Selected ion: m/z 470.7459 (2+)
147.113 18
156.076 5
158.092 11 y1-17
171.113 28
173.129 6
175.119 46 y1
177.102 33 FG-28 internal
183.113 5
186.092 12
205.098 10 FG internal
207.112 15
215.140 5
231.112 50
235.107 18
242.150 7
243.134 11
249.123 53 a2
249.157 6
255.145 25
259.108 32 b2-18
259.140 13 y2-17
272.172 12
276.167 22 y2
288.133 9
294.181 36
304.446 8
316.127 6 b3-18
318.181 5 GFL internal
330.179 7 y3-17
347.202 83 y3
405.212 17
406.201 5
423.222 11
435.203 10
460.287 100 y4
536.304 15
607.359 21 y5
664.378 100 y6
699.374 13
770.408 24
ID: EFGFLATR [near certain]
Modified residues: none
Elemental formula: C44H65N11O12
Calculated mass: 939.4814 Da
Precursor mass error: -4.4 ppm
Explained intensity: 59%
Cleavages seen: 6 of 7
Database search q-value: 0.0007
Taxon: Homo sapiens

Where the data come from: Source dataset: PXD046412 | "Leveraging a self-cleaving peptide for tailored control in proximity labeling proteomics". Origin (species): Homo sapiens. Sample conditions: material: cells; extract: streptavidin pull-down of biotinylated proteins. Digestion of the proteins employed trypsin. Instrument for these spectra: Q Exactive HF. The software merged each recognised isotope cluster into one peak at charge 1.